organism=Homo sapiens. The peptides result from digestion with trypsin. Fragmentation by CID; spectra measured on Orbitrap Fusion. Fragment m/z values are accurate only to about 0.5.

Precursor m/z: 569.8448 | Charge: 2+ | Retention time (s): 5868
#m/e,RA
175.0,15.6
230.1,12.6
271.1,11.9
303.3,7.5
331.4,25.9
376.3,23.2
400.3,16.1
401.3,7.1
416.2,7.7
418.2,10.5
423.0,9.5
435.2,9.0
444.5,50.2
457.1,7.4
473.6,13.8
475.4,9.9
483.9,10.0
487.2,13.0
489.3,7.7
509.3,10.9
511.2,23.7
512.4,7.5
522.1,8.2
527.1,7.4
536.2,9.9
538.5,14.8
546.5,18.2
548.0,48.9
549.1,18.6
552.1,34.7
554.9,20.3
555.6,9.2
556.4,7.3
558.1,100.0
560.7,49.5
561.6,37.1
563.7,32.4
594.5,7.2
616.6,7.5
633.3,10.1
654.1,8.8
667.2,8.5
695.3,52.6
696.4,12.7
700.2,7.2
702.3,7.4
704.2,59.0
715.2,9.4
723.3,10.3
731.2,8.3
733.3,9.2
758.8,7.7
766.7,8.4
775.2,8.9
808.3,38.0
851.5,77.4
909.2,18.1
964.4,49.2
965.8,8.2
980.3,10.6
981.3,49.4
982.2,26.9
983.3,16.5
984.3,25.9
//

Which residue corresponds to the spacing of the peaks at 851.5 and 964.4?
Gap 112.9: leucine or isoleucine (L/I), residue mass 113.1.

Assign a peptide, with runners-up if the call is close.
  (+229.16)-TLPYFIR (good, 95%)

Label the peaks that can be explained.
175.0 y1; 271.1 y2-17; 303.3 a1; 416.2 a2; 418.2 y3-17; 435.2 y3; 444.5 b2; 560.7 p-18^2; 695.3 y5; 696.4 y5 iso1; 704.2 b4; 808.3 y6; 851.5 b5; 964.4 b6

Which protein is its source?
Exportin-6 (XPO6, Q96QU8), residues 101 to 107.

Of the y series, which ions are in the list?
y1, y3, y5 and y6.

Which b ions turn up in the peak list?
b2, b4, b5 and b6.